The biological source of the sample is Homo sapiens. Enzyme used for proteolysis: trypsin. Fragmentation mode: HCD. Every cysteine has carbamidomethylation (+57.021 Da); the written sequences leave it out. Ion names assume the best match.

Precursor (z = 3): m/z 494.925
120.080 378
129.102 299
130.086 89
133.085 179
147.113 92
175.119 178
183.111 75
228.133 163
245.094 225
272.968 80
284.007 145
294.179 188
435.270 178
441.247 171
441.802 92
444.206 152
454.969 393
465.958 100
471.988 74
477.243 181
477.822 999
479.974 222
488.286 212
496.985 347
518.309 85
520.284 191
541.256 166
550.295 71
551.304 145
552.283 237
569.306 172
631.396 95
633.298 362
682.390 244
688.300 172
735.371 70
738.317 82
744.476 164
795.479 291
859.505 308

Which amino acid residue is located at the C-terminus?
K, that is, lysine.

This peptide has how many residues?
12 amino acid residues.

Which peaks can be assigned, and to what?
147.113: y1 | 294.179: y2 | 441.247: y3 | 569.306: y4 | 682.390: y5 | 795.479: y6 | 520.284: y8 2+ | 228.133: b2 | 444.206: b4 | 541.256: b5 | 688.300: b6 | 129.102: y1-H2O | 130.086: y1-NH3 | 552.283: y4-NH3 | 488.286: y8-CH4SO 2+ | 120.080: F immonium

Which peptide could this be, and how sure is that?
  LNTDPM(ox)LLQFFK, probability 0.99

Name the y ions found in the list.
y1, y2, y3, y4, y5, y6 and y8.

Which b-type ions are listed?
b2, b4, b5 and b6.

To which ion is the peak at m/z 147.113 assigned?
The peak at m/z 147.113 is assigned to y1, which represents the last residue (K), charge 1+.

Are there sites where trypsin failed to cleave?
None.